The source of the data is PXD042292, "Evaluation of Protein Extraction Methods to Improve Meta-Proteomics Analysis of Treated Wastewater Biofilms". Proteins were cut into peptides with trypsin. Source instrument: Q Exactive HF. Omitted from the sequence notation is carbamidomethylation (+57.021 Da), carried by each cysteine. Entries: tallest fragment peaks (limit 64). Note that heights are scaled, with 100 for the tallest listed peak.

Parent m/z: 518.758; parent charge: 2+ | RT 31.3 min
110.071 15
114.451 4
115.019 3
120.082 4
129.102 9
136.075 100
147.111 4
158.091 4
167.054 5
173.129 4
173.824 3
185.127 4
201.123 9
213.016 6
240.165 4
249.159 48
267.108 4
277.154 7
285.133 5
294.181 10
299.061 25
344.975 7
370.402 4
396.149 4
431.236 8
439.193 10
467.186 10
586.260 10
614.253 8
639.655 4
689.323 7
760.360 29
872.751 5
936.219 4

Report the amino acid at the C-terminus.
K = lysine.

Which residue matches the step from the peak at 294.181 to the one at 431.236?
The difference is 137.055, which corresponds to histidine (H), residue mass 137.059.

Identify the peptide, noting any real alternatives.
YLAEEHFK
Conf.: secure

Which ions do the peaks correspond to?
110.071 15 imm(H)
114.451 4 none
115.019 3 none
120.082 4 imm(F)
129.102 9 y_1-H2O
136.075 100 imm(Y)
147.111 4 y_1
158.091 4 none
167.054 5 none
173.129 4 none
173.824 3 none
185.127 4 internal-LA
201.123 9 none
213.016 6 none
240.165 4 none
249.159 48 a_2
267.108 4 internal-EH
277.154 7 b_2
285.133 5 internal-HF
294.181 10 y_2
299.061 25 none
344.975 7 none
370.402 4 none
396.149 4 internal-EEH
431.236 8 y_3
439.193 10 none
467.186 10 internal-AEEH
586.260 10 none
614.253 8 none
639.655 4 none
689.323 7 y_5
760.360 29 y_6
872.751 5 none
936.219 4 none

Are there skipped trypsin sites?
No.

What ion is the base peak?
Peak at m/z 136.075, assigned imm(Y): the immonium ion of tyrosine.